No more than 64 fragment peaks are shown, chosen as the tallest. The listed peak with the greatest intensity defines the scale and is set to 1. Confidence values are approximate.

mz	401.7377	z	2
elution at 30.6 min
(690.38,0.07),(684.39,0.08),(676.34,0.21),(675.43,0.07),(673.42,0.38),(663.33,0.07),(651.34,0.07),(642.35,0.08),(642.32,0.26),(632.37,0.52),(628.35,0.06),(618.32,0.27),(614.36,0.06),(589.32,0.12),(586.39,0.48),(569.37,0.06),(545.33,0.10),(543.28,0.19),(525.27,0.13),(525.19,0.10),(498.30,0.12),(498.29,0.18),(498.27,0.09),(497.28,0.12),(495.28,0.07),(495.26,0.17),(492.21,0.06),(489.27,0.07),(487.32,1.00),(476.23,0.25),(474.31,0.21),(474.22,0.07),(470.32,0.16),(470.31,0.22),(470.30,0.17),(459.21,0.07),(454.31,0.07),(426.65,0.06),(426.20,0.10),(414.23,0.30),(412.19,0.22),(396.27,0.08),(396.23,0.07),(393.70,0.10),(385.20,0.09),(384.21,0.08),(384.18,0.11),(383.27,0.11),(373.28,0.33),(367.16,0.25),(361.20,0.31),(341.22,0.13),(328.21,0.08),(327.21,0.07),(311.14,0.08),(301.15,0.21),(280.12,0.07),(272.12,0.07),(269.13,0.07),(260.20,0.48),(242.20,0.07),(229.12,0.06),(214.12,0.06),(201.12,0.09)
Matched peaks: 260.20: y2 +LK, 373.28: y3 +I, 487.32: y4 +N, 586.39: y5 +V, 673.42: y6 +S, 543.28: b5, 470.30: y4-17, 569.37: y5-17, 328.21: y6-18(2+), 412.19: b4-18, 525.27: b5-18, 341.22: internal-NIL, 414.23: internal-SVNI
Likeliest peptide: ESVNILK
Conf.: 0.98
Other candidates: -
Formula: C35H63N9O12; Intensity explained: 39%; Cleavages seen: 5 of 6; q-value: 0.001; Order not fixed by the main ion series: L6-K7

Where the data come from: Organism(s): Phocaeicola dorei CL02T00C15. Recorded for this sample: strain: CL02T00C15; medium: SAB+ broth. The digest was prepared with trypsin. Spectra from timsTOF Pro.